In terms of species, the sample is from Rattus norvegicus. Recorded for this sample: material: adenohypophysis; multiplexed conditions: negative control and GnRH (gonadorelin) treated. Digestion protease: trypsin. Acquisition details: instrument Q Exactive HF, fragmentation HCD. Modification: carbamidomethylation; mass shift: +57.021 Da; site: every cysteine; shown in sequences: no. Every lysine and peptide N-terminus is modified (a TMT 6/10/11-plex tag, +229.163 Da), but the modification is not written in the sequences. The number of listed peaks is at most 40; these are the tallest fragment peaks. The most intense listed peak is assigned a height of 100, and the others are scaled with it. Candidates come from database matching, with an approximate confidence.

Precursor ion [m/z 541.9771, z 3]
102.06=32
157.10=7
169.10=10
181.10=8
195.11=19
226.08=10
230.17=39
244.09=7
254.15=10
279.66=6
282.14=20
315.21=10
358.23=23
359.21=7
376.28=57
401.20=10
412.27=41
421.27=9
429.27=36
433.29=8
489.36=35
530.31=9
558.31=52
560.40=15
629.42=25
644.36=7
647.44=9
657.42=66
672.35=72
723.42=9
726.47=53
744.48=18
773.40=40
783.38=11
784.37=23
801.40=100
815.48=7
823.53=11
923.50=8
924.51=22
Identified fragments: -
Best match: not identified